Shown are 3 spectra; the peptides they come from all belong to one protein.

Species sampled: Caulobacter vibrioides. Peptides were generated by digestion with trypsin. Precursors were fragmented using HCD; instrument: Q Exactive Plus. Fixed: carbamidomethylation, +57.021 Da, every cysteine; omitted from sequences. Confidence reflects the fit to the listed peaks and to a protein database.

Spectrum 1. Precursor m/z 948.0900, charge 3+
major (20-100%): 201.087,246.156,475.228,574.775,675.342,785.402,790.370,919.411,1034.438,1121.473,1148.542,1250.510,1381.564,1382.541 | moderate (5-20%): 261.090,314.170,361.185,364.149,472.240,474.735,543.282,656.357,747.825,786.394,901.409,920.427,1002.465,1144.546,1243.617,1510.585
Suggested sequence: DLKDALEYAELAEMESDEDSLNDAR, probability 99%
Annotation:
- internal AE, 201.087
- y(2)+, 246.156
- internal EM, 261.090
- internal ALE, 314.170
- y(3)+, 361.185
- internal EYA, 364.149
- b(4)+, 472.240
- b(8)++, 474.735
- y(4)+, 475.228
- b(5)+, 543.282
- b(10)++, 574.775
- b(6)+, 656.357
- y(6)+, 675.342
- b(7)+, 785.402
- y(7)+, 790.370
- y(8)-H2O+, 901.409
- y(8)+, 919.411
- b(9)-NH3+, 1002.465
- y(9)+, 1034.438
- y(10)+, 1121.473
- b(10)+, 1148.542
- b(11)-H2O+, 1243.617
- y(11)+, 1250.510
- y(12)+, 1381.564
- y(13)+, 1510.585

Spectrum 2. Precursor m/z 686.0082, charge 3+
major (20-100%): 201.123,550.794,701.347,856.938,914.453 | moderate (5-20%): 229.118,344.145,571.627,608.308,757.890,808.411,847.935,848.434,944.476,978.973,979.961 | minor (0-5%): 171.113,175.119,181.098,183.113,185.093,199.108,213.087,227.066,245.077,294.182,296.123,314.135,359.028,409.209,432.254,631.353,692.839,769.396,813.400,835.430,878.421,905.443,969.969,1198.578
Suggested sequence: VEDPTLWDRPSEAQAVSR, probability 99%
Annotation:
- internal AV, 171.113
- y(1)+, 175.119
- internal PT-H2O, 181.098
- internal PS, 185.093
- internal PT, 199.108
- a(2)+, 201.123
- internal DP, 213.087
- internal ED-H2O, 227.066
- b(2)+, 229.118
- internal ED, 245.077
- internal DPT-H2O, 296.123
- internal DPT, 314.135
- b(3)+, 344.145
- y(4)+, 432.254
- y(10)++, 550.794
- y(15)+++, 571.627
- y(11)++, 608.308
- y(6)+, 631.353
- y(12)-NH3++, 692.839
- y(12)++, 701.347
- y(13)++, 757.890
- internal PTLWDR, 769.396
- y(14)++, 808.411
- y(15)-H2O++, 847.935
- y(15)-NH3++, 848.434
- y(15)++, 856.938
- y(16)-H2O++, 905.443
- y(16)++, 914.453
- y(9)+, 944.476
- y(17)-H2O++, 969.969
- y(17)++, 978.973
- y(11)-NH3+, 1198.578

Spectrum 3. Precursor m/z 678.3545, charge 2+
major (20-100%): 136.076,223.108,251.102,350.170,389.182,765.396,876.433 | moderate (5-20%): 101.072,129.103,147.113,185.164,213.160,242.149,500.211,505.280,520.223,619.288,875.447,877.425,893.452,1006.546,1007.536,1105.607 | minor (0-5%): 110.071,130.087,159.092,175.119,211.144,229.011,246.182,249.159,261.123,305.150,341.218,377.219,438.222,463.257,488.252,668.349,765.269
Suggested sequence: SYVLQPYQMVK, probability 99%
Annotation:
- imm(Q), 101.072
- y(1)-H2O+, 129.103
- y(1)-NH3+, 130.087
- imm(Y), 136.076
- y(1)+, 147.113
- internal VL-CO, 185.164
- internal VL, 213.160
- a(2)+, 223.108
- internal LQ, 242.149
- y(2)+, 246.182
- b(2)+, 251.102
- internal PY, 261.123
- internal VLQ, 341.218
- b(3)+, 350.170
- y(3)+, 377.219
- internal QPY, 389.182
- b(4)+, 463.257
- y(4)-NH3+, 488.252
- y(4)+, 505.280
- internal PYQM, 520.223
- internal PYQMV, 619.288
- y(5)+, 668.349
- y(6)+, 765.396
- y(7)-NH3+, 876.433
- y(7)+, 893.452
- y(8)+, 1006.546
- y(9)+, 1105.607

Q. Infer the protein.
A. Peptide chain release factor 2 (prfB, B8GWM3).

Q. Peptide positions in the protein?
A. VEDPTLWDRPSEAQAVSR (36-53), DLKDALEYAELAEMESDEDSLNDAR (71-95), SYVLQPYQMVK (320-330).

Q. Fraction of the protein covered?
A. 15%, that is 54 of 371 residues.